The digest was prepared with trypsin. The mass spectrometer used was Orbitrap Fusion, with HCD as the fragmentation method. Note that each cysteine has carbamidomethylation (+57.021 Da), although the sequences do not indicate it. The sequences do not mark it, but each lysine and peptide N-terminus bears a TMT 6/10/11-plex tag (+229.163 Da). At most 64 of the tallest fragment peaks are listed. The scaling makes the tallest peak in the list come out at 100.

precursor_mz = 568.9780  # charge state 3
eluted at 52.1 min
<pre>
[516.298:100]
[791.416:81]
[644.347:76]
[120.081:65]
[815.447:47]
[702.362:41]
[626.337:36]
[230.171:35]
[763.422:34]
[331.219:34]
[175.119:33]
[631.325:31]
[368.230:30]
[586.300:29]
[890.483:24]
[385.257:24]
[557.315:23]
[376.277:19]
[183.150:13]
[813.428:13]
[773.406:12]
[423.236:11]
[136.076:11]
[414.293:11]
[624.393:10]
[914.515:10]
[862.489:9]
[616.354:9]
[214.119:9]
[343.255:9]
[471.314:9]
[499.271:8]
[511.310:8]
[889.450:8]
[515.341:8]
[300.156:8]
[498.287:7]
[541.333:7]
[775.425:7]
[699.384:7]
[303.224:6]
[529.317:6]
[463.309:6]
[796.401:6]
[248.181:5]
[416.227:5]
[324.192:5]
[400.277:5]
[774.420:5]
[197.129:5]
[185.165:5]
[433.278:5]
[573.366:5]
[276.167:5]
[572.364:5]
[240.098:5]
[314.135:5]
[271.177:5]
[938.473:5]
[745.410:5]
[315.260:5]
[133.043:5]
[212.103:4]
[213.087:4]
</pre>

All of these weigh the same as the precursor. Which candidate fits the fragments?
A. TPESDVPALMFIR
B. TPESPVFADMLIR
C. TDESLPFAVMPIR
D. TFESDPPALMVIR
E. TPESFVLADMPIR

E fits best.

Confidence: 99%
Matched peaks: 516.298 y4+, 791.416 b5+, 644.347 b4+, 120.081 F immonium, 815.447 y7+, 702.362 y6+, 626.337 b4-H2O+, 230.171 whole tag, 763.422 a5+, 331.219 b1+, 175.119 y1+, 631.325 y5+, 368.230 y3-NH3+, 890.483 b6+, 385.257 y3+, 557.315 b3+, 773.406 b5-H2O+, 914.515 y8+, 862.489 a6+, 616.354 a4+, 499.271 y4-NH3+, 300.156 LAD internal, 498.287 y4-H2O+, 303.224 a1+, 529.317 a3+, 400.277 a2+, 314.135 PES internal, 271.177 y2-NH3+